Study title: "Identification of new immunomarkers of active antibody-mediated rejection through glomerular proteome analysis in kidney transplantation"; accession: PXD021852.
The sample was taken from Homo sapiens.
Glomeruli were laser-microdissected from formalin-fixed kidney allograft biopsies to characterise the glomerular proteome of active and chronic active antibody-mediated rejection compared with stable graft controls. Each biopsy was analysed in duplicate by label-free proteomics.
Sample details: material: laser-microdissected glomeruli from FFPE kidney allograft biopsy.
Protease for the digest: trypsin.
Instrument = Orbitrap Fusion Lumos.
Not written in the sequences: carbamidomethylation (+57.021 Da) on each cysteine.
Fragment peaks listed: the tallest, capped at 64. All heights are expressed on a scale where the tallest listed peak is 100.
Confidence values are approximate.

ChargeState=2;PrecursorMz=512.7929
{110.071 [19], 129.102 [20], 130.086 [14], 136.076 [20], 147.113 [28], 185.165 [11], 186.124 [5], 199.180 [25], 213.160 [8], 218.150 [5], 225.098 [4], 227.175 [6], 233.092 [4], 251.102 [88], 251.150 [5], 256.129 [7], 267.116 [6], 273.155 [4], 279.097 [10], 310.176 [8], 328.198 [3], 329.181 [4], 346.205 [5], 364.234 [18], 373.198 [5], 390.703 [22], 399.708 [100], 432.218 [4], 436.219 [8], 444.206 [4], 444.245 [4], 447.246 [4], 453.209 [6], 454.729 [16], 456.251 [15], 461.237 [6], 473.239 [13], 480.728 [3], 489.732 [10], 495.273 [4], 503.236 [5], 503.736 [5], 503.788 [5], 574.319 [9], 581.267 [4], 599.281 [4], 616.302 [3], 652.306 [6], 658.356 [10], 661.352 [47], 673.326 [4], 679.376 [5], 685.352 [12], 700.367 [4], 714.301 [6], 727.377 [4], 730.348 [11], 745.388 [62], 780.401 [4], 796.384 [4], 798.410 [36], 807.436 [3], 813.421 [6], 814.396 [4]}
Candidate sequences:
1) LLHSLDQAK (very strong)
PTMs: none
Chemical formula: C45H77N13O14
Precursor error: -0.0 ppm
Intensity explained: 52%
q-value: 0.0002
Protein match: Laminin subunit alpha-5 (LAMA5, O15230)
Organism: Homo sapiens
Peak assignments:
m/z 147.113: y1
m/z 218.150: y2
m/z 346.205: y3
m/z 461.237: y4
m/z 574.319: y5
m/z 661.352: y6
m/z 798.410: y7
m/z 399.708: y7²⁺
m/z 456.251: y8²⁺
m/z 227.175: b2
m/z 364.234: b3
m/z 679.376: b6
m/z 807.436: b7
m/z 129.102: y1-H2O
m/z 130.086: y1-NH3
m/z 328.198: y3-H2O
m/z 329.181: y3-NH3
m/z 444.206: y4-NH3
m/z 780.401: y7-H2O
m/z 390.703: y7-H2O²⁺
m/z 447.246: y8-H2O²⁺
m/z 199.180: a2
m/z 503.788: precursor-H2O²⁺
m/z 225.098: int HS
m/z 251.150: int LH
m/z 453.209: int HSLD
m/z 110.071: Imm-H